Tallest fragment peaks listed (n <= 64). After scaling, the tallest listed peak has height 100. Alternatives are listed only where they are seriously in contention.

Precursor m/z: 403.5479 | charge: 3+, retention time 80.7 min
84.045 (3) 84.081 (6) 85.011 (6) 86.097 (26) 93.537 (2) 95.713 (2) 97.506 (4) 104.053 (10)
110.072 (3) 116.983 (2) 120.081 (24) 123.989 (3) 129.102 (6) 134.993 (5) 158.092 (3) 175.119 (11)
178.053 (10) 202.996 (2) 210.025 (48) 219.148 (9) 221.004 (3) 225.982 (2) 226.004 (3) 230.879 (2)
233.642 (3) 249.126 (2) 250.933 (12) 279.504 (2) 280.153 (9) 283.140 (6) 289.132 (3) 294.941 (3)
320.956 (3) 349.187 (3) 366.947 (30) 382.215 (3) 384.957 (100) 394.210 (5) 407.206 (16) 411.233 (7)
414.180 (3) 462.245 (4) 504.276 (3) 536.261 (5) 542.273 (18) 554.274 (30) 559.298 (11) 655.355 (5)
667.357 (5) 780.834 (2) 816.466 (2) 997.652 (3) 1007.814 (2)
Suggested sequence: KPGQMLFTMR
P(correct): 99%
Chemical formula: C53H89N15O13S2
Theoretical neutral mass: 1207.6206 Da
Explained intensity: 37%
Residues the ladder does not order: K1-Q4, T8-M9
Ions assigned: {"y1": 175.119, "y3": 407.206, "y4": 554.274, "y5": 667.357, "b4": 411.233, "b5": 542.273, "b6": 655.355, "y1-NH3": 158.092, "y2-NH3": 289.132, "y4-H2O": 536.261, "b4-NH3": 394.210, "PGQ internal": 283.140, "PGQM internal": 414.180, "immonium Q-NH3": 84.045, "immonium K-NH3": 84.081, "immonium L/I": 86.097, "immonium M": 104.053, "immonium F": 120.081}

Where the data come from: Organisms in this study: Leishmania tarentolae and Trypanosoma cruzi cruzi. The digestion used trypsin. The mass spectrometer used for acquisition was Q Exactive.